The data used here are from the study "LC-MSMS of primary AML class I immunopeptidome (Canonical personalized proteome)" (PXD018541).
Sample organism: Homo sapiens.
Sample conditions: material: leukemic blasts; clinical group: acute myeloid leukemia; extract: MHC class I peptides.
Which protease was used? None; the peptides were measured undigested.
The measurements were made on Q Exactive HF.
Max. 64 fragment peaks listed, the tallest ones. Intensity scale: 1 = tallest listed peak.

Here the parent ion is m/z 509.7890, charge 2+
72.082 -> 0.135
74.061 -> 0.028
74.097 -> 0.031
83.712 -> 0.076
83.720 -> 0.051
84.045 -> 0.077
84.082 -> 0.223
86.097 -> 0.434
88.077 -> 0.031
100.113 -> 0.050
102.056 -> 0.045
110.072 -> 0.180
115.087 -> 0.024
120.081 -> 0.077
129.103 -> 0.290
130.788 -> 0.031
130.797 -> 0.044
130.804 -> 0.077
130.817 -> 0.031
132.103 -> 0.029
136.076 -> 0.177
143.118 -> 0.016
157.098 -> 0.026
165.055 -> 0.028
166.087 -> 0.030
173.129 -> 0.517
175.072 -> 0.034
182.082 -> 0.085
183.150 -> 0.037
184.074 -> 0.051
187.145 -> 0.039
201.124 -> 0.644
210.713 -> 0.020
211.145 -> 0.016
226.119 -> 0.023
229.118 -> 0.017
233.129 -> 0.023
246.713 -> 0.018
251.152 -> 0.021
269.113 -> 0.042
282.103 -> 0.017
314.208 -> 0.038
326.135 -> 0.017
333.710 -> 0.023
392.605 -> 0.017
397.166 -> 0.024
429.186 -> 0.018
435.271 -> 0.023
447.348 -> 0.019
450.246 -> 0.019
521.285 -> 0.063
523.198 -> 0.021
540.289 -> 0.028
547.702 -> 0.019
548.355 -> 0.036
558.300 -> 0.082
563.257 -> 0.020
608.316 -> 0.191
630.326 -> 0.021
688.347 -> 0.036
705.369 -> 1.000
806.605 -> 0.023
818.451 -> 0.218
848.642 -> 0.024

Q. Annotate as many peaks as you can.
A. y1 166.087, y3 450.246, y4 521.285, y5 608.316, y6 705.369, y7 818.451, b2 201.124, b3 314.208, y6-NH3 688.347, a1 74.061, a2 173.129, int(LP-CO) 183.150, int(LP) 211.145, int(PSAQR) 540.289, immonium V 72.082, immonium Q-NH3 84.045, immonium L/I 86.097, immonium F 120.081

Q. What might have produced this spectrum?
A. TVLPSAQRF
Reliability: secure

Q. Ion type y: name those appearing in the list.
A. y1, y3, y4, y5, y6 and y7.

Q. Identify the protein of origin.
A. Galectin-9B (LGALS9B, Q3B8N2), residues 247 to 255 (other genes whose proteins hold it: 2).